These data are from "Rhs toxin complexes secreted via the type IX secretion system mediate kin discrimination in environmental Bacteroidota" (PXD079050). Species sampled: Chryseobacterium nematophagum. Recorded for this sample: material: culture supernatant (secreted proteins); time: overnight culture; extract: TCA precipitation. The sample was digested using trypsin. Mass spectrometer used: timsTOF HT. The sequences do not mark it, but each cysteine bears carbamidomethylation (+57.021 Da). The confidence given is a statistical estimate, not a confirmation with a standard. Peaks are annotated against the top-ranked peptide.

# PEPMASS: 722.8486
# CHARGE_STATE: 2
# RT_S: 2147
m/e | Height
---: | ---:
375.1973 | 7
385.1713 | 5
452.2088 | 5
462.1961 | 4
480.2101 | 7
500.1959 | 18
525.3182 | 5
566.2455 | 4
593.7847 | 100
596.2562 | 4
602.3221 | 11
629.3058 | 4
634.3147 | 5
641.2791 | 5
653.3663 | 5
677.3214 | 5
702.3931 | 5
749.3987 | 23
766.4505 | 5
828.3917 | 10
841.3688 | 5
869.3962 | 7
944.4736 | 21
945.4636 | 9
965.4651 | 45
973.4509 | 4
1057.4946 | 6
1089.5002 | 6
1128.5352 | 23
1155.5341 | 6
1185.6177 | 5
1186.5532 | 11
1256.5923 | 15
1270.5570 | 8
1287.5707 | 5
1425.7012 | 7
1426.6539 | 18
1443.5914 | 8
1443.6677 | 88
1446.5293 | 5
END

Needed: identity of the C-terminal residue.
R, arginine.

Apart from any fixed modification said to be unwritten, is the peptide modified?
No, there is none to report.

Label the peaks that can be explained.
{"y3": 375.1973, "y5": 602.3221, "y6": 749.3987, "y8": 965.4651, "y9": 1128.5352, "y11": 1256.5923, "b5": 480.2101, "b12": 1270.5570, "b5-18": 462.1961}

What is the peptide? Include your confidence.
TSGAYSEFNLAER (prob. 0.90)